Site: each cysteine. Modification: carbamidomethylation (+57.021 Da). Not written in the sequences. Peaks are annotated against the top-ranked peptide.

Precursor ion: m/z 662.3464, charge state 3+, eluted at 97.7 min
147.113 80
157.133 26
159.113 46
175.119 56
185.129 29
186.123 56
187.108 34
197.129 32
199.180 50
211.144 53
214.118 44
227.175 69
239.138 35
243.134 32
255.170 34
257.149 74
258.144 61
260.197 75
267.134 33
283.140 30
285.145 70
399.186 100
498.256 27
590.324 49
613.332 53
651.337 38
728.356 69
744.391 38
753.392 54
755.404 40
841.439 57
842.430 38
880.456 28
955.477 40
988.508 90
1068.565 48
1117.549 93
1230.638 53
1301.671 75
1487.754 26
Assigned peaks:
147.113 → y1
260.197 → y2
613.332 → y5
728.356 → y6
841.439 → y7
988.508 → y8
1117.549 → y9
1230.638 → y10
1301.671 → y11
651.337 → y11²⁺
1487.754 → y13
744.391 → y13²⁺
285.145 → b2
399.186 → b3
498.256 → b4
842.430 → y15-NH3²⁺
267.134 → b2-H2O
257.149 → a2
157.133 → int AL-CO
159.113 → int VS-CO
185.129 → int AL
186.123 → int NV-CO
187.108 → int VS
214.118 → int NV
243.134 → int LE
258.144 → int SVA
Putative IDs: {"(ac)-LENVSVALEFLDHESIK": 0.80}
Measured neutral mass: 1984.017 Da

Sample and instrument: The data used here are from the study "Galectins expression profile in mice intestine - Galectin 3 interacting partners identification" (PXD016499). Sample from Mus musculus. Sample conditions: strain: C57BL/6; material: jejunum enterocytes. Enzyme: trypsin. Fragmented using HCD.